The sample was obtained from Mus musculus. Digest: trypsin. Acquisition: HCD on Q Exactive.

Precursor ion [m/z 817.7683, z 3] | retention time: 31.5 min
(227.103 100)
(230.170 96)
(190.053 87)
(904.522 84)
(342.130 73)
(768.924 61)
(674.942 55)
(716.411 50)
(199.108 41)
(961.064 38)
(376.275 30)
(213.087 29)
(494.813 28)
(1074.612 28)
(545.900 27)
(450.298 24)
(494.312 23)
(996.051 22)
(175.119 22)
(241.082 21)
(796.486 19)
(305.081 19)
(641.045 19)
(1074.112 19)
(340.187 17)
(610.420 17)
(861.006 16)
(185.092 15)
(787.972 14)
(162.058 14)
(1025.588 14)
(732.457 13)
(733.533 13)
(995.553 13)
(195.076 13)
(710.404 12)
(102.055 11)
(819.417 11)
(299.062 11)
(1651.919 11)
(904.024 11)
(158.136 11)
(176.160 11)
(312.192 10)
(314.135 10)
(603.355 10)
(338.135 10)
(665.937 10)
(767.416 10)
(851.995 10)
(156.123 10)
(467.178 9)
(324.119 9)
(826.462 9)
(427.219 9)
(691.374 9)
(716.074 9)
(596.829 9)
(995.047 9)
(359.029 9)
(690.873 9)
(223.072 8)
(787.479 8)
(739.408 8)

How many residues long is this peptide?
14 residues.

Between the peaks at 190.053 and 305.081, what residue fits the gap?
gap=115.028; residue=aspartate (D); residue mass=115.027

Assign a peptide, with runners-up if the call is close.
1) (+42.01)-M(+15.99)DPEISEQDEEK(+229.16)K(+229.16)K(+229.16) (prob. 0.99)

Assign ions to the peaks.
{"y1": 376.275, "y2": 733.533, "y3 2+": 545.900, "y4 2+": 610.420, "y5 2+": 674.942, "y6 2+": 732.457, "y7 2+": 796.486, "y8 2+": 861.006, "y9 2+": 904.522, "y10 2+": 961.064, "y11 2+": 1025.588, "y12 2+": 1074.112, "y12 3+": 716.411, "b1": 190.053, "b2": 305.081, "y5-H2O 2+": 665.937, "y7-H2O 2+": 787.479, "y7-NH3 2+": 787.972, "y8-H2O 2+": 851.995, "b2-CH4SO": 241.082, "b3-CH4SO": 338.135, "b4-CH4SO": 467.178, "a1": 162.058, "DPE-H2O internal": 324.119, "PEI internal": 340.187, "DPE internal": 342.130, "PEIS internal": 427.219, "E immonium": 102.055, "cleaved tag": 230.170, "y12 2+ iso1": 1074.612}